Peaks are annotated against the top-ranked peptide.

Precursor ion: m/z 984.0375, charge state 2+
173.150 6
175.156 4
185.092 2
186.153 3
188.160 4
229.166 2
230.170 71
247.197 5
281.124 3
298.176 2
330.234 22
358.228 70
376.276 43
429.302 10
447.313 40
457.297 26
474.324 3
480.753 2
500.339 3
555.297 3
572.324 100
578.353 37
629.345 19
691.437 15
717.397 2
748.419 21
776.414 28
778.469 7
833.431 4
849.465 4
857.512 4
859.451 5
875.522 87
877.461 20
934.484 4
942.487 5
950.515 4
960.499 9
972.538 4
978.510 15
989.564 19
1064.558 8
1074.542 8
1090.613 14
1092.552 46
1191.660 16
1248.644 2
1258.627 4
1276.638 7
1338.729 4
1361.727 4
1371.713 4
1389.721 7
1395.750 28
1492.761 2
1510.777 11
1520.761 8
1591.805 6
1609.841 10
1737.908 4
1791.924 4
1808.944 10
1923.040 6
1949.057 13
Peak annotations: 376.276: y1 +K[TMT6plex] | 447.313: y2 +A | 578.353: y3 +M | 691.437: y4 +L | 778.469: y5 +S | 875.522: y6 +P | 989.564: y7 +N | 1090.613: y8 +T | 1191.660: y9 +T | 1338.729: y10 +F | 1395.750: y11 +G | 1510.777: y12 +D | 1609.841: y13 +V | 358.228: b1 +[TMT6plex]-Q | 457.297: b2 +V | 572.324: b3 +D | 629.345: b4 +G | 776.414: b5 +F | 877.461: b6 +T | 978.510: b7 +T | 1092.552: b8 +N | 1276.638: b10 +PS | 1389.721: b11 +L | 1520.761: b12 +M | 1591.805: b13 +A | 857.512: y6-H2O | 972.538: y7-NH3 | 1492.761: y12-H2O | 555.297: b3-NH3 | 859.451: b6-H2O | 960.499: b7-H2O | 1074.542: b8-H2O | 1258.627: b10-H2O | 1371.713: b11-H2O | 330.234: a1 | 429.302: a2 | 748.419: a5 | 849.465: a6 | 950.515: a7 | 1064.558: a8 | 1248.644: a10 | 1361.727: a11 | 185.092: internal PS | 298.176: internal PSL | 230.170: cleaved tag
Matches:
1. [TMT6plex]-QVDGFTTNPSLMAK[TMT6plex] (prob. 99%)
Molecular formula: C81[13C]8H145N19[15N]2O26S
Mass error: +0.3 ppm
Cleavages seen: 13 of 13
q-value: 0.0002
Measured neutral mass: 1966.060 Da

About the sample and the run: The sample originates from Staphylococcus aureus. Experimental condition: tmt mix: ticagrelor doses and temperatures (2D thermal proteome profiling). The protease here was trypsin. Which instrument? Q Exactive.